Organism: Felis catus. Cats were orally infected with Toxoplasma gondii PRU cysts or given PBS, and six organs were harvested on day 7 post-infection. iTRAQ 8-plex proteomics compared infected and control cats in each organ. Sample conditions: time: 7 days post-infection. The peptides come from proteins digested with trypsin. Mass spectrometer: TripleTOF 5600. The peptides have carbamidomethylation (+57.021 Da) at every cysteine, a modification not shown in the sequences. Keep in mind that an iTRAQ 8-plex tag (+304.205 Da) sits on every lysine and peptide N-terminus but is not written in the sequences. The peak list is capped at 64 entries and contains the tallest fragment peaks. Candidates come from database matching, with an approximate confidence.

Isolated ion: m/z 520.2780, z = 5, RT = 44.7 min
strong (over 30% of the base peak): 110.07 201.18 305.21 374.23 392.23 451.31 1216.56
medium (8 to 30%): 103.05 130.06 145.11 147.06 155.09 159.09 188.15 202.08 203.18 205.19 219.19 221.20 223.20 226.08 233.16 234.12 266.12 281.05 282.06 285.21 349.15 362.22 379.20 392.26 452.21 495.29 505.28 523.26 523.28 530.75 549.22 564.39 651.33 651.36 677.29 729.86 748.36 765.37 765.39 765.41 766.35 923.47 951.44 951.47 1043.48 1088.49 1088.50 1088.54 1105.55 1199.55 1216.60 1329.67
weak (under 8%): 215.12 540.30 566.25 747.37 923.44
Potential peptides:
1. SMQNWHQLENLSNFIK, probability 0.99
Mods: only the fixed ones | Chemical formula: C102[13C]14H181N31[15N]2O32S | Precursor error: -5.6 ppm | Matched intensity: 37% | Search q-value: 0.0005 | Source protein: Calponin (CNN2, A0ABI8A920) | Protein's organism: Felis catus | Neutral mass: 2596.354 Da | Order not shown by the fragments: S1-M2, N10-F14
Assignments: H immonium = 110.07, W immonium = 159.09, SNF internal = 349.15, y1 = 451.31, a2 = 495.29, b2-H2O = 505.28, b2 = 523.28, y2 = 564.39, QNWH internal = 566.25, b3 = 651.33, b9(2+) = 729.86, b4-H2O = 747.37, b4-NH3 = 748.36, b4 = 765.39, a5 = 923.47, b5 = 951.47, b6 = 1088.54, b7-NH3 = 1199.55, b7 = 1216.60, b8 = 1329.67